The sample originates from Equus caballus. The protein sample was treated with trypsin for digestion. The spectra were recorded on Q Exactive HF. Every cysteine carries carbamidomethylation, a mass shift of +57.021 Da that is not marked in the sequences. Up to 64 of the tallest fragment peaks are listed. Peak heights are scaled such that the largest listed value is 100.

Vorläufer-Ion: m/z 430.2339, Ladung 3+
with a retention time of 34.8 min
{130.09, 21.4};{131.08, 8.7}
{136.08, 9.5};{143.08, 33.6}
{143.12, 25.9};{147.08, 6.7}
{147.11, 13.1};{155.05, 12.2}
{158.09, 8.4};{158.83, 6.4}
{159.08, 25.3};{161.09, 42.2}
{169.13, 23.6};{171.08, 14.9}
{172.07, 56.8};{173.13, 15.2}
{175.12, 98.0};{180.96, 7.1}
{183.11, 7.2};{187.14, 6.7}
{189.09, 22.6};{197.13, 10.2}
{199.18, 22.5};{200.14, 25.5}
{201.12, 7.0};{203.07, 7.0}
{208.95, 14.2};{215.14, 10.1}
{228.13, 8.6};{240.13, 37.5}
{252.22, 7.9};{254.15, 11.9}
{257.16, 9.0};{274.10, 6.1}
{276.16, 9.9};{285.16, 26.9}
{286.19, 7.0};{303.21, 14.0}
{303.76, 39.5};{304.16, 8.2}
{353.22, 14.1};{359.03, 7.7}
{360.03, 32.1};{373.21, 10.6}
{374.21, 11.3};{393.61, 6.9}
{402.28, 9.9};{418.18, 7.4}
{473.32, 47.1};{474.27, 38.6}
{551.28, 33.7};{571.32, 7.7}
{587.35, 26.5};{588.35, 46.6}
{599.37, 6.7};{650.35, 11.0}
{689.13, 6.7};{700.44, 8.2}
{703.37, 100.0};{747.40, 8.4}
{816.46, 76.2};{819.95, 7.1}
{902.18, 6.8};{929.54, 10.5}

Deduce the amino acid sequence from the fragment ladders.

The precursor has m/z 430.2339 and charge 3+, which gives a neutral mass of 1287.680 Da.

Beginning at water plus a proton (19.018), read the y ions from the C-terminus:
y1 175.12: +156.10 = R
y2 303.21: +128.09 = K
y3 402.28: +99.07 = V
y4 473.32: +71.04 = A
y5 588.35: +115.03 = D
y6 703.37: +115.02 = D
y7 816.46: +113.09 = L/I
y8 929.54: +113.08 = L/I
How far from the last y ion to MH+? 359.15 = an unread stretch

Putting the steps together: <gap 359.15>LLDDAVKR. This is not a full sequence. I and L are not distinguished.

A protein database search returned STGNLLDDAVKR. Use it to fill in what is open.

STGN accounts for the 359.15 gap (calc. 359.144).
Peptide mass: 1287.678 Da (calculated).

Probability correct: 99%
Annotated peaks: y1-NH3 (158.09) | a2 (161.09) | b2-H2O (171.08) | y1 (175.12) | b2 (189.09) | internal GNL (285.16) | y2-NH3 (286.19) | y2 (303.21) | y3 (402.28) | y4 (473.32) | y5-NH3 (571.32) | y5 (588.35) | y6 (703.37) | y7 (816.46) | y8 (929.54)